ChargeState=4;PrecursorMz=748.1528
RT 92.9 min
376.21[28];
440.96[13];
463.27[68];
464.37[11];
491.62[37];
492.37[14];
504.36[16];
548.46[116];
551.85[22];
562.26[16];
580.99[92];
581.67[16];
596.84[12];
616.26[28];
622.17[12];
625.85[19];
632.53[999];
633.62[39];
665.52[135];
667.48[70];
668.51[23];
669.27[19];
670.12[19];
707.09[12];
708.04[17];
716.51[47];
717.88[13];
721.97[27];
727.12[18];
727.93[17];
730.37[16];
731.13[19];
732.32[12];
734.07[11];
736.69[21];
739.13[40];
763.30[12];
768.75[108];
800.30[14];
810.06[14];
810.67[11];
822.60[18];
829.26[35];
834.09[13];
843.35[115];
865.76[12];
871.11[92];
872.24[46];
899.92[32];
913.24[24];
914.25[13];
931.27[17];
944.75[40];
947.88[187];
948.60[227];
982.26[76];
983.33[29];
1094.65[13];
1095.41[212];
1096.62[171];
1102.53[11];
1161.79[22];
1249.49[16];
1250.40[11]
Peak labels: y14^3+ (632.53), b7 (1095.41), y14^2+ (947.88), b7^2+ or y11^3+ (548.46), y12^3+ (580.99), y12^2+ (871.11), b6 (982.26), y2 (463.27), b13^2+ (944.75), b6 13C (983.33), y1 (376.21), y8^2+ (551.85), y2 13C (464.37)
Putative peptide: (+229.16)-NYDMNDLPGPPSK(+229.16)PQVTDVSK(+229.16) 99%
Modifications: a TMT 6/10/11-plex tag on the N-terminus, a TMT 6/10/11-plex tag on K13 and a TMT 6/10/11-plex tag on K21; Chemical formula: C123[13C]12H216N29[15N]3O41S; Calculated mass: 2988.5835 Da; Intensity explained: 54%; Bond coverage: 6 of 20; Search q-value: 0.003; Protein: Roundabout homolog 2 (Robo2, Q7TPD3); Protein's organism: Mus musculus

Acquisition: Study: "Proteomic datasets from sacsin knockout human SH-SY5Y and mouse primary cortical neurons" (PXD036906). The sample is from Mus musculus. The sample was digested using trypsin. Precursor fragmentation: CID. Fragment m/z values are accurate only to about 0.5.